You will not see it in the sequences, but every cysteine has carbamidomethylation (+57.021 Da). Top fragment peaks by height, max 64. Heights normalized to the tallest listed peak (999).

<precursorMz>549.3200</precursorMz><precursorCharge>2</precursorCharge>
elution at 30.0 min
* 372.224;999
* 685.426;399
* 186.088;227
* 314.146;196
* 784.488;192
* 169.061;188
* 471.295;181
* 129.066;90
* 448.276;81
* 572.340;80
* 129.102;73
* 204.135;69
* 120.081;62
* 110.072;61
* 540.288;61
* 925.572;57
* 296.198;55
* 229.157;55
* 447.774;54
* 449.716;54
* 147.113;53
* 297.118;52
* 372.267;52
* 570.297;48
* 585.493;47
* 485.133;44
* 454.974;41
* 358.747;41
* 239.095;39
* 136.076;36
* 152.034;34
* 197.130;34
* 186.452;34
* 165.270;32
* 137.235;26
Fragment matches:
ion	m/z
y1 +K	147.113
y2 +G	204.135
y4 +PA	372.224
y5 +V	471.295
y6 +T	572.340
y7 +L	685.426
y8 +V	784.488
b2 +GQ	186.088
b3 +Q	314.146
y1-H2O	129.102
y9-H2O++	447.774
b2-NH3	169.061
b3-NH3	297.118
int(AG)	129.066
int(VP)	197.130
Proposed peptides:
#1 GQQVLTVPAGK (prob. 0.99)
Formula: C48H84N14O15 | Mass error: +1.3 ppm | Explained intensity: 75% | Bonds covered: 8 of 10 | From protein: GA-binding protein subunit beta-2 (GABPB2, Q8TAK5) | Location: 305-315 | Observed mass: 1096.625 Da

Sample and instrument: Species: Homo sapiens. Fragmentation: HCD.